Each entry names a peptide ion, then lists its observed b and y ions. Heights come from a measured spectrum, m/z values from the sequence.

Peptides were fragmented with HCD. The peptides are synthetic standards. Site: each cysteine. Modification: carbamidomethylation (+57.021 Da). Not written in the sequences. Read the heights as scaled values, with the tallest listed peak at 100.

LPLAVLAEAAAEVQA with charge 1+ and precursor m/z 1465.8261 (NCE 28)
{494.334, 51} (b5)
{607.418, 32} (b6)
{678.455, 45} (b7)
{807.497, 77} (b8)
{878.535, 100} (b9)
{949.572, 98} (b10)
{1149.651, 14} (b12)
{1376.778, 69} (b14)

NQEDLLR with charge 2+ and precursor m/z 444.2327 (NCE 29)
{175.119, 42} (y1)
{243.109, 20} (b2)
{288.203, 38} (y2)
{372.151, 4} (b3)
{387.211, 1} (y6^2)
{401.287, 44} (y3)
{516.314, 83} (y4)
{645.357, 100} (y5)
{773.415, 7} (y6)

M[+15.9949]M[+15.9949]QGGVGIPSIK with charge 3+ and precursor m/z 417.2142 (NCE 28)
{147.113, 50} (y1)
{222.644, 10} (y4^2)
{295.078, 15} (b2)
{347.229, 11} (y3)
{414.253, 19} (y9^2)
{423.137, 10} (b3)
{444.282, 87} (y4)
{537.180, 100} (b5)
{614.387, 32} (y6)
{636.248, 16} (b6)
{693.269, 84} (b7)

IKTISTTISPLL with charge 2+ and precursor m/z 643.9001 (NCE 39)
{132.102, 31} (y1)
{242.186, 36} (b2)
{245.186, 50} (y2)
{342.239, 100} (y3)
{343.234, 31} (b3)
{373.226, 1} (b7^2)
{429.271, 23} (y4)
{456.318, 10} (b4)
{473.284, 3} (b9^2)
{521.811, 2} (b10^2)
{543.350, 9} (b5)
{644.398, 11} (b6)
{745.445, 30} (b7)
{858.529, 7} (b8)
{945.562, 15} (b9)
{1042.614, 2} (b10)
{1155.698, 2} (b11)
{1173.709, 2} (y11)

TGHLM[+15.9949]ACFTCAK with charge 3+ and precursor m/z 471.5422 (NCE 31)
{147.113, 16} (y1)
{159.076, 5} (b2)
{218.150, 21} (y2)
{278.631, 16} (b5^2)
{296.135, 26} (b3)
{313.652, 5} (y5^2)
{314.150, 15} (b6^2)
{378.181, 46} (y3)
{393.667, 4} (y6^2)
{394.165, 4} (b7^2)
{409.219, 27} (b4)
{479.228, 80} (y4)
{556.255, 39} (b5)
{626.297, 100} (y5)
{627.292, 74} (b6)
{656.286, 5} (y11^2)
{786.327, 24} (y6)
{787.323, 25} (b7)
{857.364, 10} (y7)
{1117.484, 3} (y9)

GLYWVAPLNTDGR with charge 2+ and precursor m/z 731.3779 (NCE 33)
{171.113, 5} (b2)
{175.119, 2} (y1)
{232.140, 25} (y2)
{334.176, 29} (b3)
{347.167, 2} (y3)
{386.701, 4} (y7^2)
{422.220, 3} (y8^2)
{448.215, 3} (y4)
{520.255, 15} (b4)
{562.258, 4} (y5)
{564.793, 1} (y10^2)
{619.324, 6} (b5)
{675.342, 3} (y6)
{690.361, 4} (b6)
{772.395, 90} (y7)
{787.414, 1} (b7)
{843.432, 100} (y8)
{942.500, 52} (y9)
{1128.580, 16} (y10)
{1291.643, 1} (y11)

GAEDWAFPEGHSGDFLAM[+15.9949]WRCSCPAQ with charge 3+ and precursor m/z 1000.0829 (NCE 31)
{129.066, 30} (b2)
{147.076, 72} (y1)
{218.114, 14} (y2)
{258.108, 8} (b3)
{315.166, 100} (y3)
{373.135, 33} (b4)
{559.215, 12} (b5)
{630.252, 31} (b6)
{777.320, 25} (b7)
{878.361, 11} (y7)
{1064.440, 9} (y8)
{1111.464, 30} (y19^2)
{1184.998, 20} (y20^2)
{1220.517, 23} (y21^2)
{1282.513, 23} (y10)

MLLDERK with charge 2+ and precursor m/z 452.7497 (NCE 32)
{147.113, 100} (y1)
{245.132, 13} (b2)
{303.214, 7} (y2)
{330.687, 8} (y5^2)
{432.257, 33} (y3)
{547.283, 28} (y4)
{660.367, 52} (y5)
{773.452, 18} (y6)

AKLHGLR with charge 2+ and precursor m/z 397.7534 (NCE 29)
{175.119, 13} (y1)
{200.139, 25} (b2)
{241.645, 30} (y4^2)
{288.203, 2} (y2)
{298.187, 23} (y5^2)
{313.223, 11} (b3)
{345.224, 36} (y3)
{362.235, 23} (y6^2)
{450.282, 3} (b4)
{482.283, 89} (y4)
{507.304, 1} (b5)
{595.367, 100} (y5)
{620.388, 1} (b6)
{723.462, 3} (y6)